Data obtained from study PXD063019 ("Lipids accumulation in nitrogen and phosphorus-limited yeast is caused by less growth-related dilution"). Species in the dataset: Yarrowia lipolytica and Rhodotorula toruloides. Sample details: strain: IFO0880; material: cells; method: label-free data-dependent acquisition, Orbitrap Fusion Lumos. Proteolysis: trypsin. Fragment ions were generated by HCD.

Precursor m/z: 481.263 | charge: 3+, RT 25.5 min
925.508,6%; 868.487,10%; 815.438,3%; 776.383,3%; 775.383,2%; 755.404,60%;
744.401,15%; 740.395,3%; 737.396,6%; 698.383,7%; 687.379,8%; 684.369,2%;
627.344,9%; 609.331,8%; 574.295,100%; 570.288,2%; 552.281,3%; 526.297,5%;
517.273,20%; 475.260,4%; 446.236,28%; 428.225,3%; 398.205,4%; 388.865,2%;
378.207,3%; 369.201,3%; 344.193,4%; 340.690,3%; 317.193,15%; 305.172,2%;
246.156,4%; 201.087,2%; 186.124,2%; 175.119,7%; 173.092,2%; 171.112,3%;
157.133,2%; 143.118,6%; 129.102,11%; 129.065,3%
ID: KPGTAATAGLGAEAAR
Reliability: 99%
Modified residues: none | Calculated monoisotopic mass: 1440.7685 Da | Neutral mass: 1440.767 Da | Order taken from the database: K1-A6
What each peak is: 175.119 y1 | 246.156 y2 | 317.193 y3 | 446.236 y4 | 517.273 y5 | 574.295 y6 | 687.379 y7 | 344.193 y7^2+ | 744.401 y8 | 815.438 y9 | 526.297 b6 | 627.344 b7 | 698.383 b8 | 755.404 b9 | 378.207 b9^2+ | 868.487 b10 | 925.508 b11 | 428.225 y4-H2O | 609.331 b7-H2O | 305.172 b7-H2O^2+ | 340.690 b8-H2O^2+ | 737.396 b9-H2O | 369.201 b9-H2O^2+ | 475.260 prec-H2O^3+ | 129.065 int AG | 143.118 int GL-CO | 171.112 int GL | 173.092 int TA | 201.087 int AE | 398.205 int PGTAA